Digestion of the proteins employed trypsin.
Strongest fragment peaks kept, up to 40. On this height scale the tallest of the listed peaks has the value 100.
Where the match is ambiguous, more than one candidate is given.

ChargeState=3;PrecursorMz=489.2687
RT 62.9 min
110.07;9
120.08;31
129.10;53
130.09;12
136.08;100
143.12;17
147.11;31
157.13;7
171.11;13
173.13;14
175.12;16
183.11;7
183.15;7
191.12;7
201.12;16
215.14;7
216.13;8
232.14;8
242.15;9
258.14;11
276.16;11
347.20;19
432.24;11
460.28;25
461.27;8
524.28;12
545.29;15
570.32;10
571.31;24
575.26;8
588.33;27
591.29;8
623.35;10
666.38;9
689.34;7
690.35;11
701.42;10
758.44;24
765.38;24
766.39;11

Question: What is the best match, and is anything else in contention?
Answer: SKLSEYGLQLAEK
ID confidence: 0.99

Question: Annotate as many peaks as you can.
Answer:
y1-H2O 129.10
y1-NH3 130.09
immonium Y 136.08
int GL-CO 143.12
y1 147.11
int GL 171.11
int LS-CO 173.13
int LS-H2O 183.11
int LS 201.12
b2 216.13
int LQ 242.15
y2-H2O 258.14
y2 276.16
y3 347.20
y4 460.28
b5 545.29
y5-H2O 570.32
y5-NH3 571.31
y5 588.33
y6 701.42
y7 758.44
b7 765.38

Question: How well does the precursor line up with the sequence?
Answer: m/z (calc) = 489.2681; error = +1.3 ppm.

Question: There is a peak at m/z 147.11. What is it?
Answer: m/z 147.11: y1, the last residue (K), charge 1+.

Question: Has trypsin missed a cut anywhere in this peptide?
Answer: The number of missed sites is 1: after K2.